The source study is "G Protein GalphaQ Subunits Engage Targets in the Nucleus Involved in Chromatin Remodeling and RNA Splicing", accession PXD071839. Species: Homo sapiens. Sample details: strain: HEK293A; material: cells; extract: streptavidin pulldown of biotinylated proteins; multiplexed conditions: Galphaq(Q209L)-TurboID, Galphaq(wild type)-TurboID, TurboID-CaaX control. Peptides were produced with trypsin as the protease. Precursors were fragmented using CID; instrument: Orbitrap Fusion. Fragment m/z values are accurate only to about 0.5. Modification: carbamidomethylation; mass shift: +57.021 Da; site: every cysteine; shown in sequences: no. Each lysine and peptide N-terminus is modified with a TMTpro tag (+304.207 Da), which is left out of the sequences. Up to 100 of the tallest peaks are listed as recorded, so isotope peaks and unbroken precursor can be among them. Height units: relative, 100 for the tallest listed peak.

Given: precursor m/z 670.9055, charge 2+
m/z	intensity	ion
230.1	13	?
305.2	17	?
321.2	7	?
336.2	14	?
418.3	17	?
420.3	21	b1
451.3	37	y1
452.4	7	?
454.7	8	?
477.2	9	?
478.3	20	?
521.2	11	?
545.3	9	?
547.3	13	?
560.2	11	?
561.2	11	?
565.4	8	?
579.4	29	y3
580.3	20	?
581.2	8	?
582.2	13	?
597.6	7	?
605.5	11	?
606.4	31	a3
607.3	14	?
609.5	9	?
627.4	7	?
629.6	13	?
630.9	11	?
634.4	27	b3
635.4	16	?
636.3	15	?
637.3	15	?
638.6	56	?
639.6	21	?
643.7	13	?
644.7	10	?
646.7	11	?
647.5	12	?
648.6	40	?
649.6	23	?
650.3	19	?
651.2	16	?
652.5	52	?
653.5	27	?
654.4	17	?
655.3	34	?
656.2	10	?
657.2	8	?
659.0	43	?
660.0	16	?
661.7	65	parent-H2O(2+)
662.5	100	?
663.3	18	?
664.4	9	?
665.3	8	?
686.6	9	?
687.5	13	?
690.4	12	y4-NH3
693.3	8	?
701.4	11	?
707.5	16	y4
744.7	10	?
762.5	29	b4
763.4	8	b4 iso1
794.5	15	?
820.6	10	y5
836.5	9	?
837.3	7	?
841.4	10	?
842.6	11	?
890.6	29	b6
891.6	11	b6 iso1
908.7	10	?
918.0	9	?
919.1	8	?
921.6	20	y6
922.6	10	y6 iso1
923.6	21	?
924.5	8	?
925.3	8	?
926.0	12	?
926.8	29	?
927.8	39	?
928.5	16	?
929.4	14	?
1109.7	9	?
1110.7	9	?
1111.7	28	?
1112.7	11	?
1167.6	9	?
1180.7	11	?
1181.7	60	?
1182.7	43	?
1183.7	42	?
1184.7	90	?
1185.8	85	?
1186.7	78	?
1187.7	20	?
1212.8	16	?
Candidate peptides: {"DTIQGAK": 0.95}
Elemental formula: C46[13C]14H103N11[15N]4O18
Monoisotopic mass: 1339.7957 Da
Error: +0.6 ppm
Explained intensity: 17%
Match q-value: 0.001
From protein: WD repeat-containing protein 19 (WDR19, Q8NEZ3)
Position in protein: 589-595
Precursor neutral mass: 1339.796 Da
Stretches of unproven order: G5-A6